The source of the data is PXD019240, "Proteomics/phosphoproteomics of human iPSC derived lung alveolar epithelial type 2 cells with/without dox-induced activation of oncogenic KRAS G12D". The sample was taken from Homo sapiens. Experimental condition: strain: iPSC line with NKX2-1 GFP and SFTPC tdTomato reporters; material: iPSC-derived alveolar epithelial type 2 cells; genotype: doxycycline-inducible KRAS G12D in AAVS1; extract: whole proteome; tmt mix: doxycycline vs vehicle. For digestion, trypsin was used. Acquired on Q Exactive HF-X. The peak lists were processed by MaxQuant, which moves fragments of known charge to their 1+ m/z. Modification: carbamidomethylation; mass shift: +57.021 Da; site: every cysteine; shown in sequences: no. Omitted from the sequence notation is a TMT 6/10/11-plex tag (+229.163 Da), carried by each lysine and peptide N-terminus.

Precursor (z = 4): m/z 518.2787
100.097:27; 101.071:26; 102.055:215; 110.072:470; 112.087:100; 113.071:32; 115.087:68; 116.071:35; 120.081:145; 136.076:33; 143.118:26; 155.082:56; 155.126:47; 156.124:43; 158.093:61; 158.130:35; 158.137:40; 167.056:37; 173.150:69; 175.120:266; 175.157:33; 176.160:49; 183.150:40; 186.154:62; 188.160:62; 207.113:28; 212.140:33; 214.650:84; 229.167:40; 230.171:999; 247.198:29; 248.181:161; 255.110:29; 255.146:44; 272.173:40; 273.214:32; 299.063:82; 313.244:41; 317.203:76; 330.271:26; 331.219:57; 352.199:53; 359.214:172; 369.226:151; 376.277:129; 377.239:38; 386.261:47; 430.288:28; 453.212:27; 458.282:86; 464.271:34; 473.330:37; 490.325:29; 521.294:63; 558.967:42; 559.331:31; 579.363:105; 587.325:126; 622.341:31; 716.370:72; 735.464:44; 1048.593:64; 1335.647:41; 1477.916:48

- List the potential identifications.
  SFGTEDRPTDRPIPPR
Assignment confidence: 99%

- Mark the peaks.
  102.055: immonium E
112.087: immonium R-NH3
120.081: immonium F
158.093: y1-NH3
175.120: y1
230.171: whole tag
255.146: y2-NH3
272.173: y2
317.203: b1
352.199: y3-NH3
369.226: y3
464.271: b2
521.294: b3
579.363: y5
622.341: b4
716.370: y12-NH3(2+)
735.464: y6
1048.593: y9
1335.647: b10

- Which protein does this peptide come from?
  Protein LSM14 homolog A (LSM14A, Q8ND56), residues 43 to 58.

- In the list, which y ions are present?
  y1, y2, y3, y5, y6 and y9.

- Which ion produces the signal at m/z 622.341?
  You are looking at b4 at m/z 622.341, which corresponds to the first 4 residues (SFGT), charge 1+.

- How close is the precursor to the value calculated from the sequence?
  From the calculated m/z, 518.2787, an error of 0.0 ppm follows.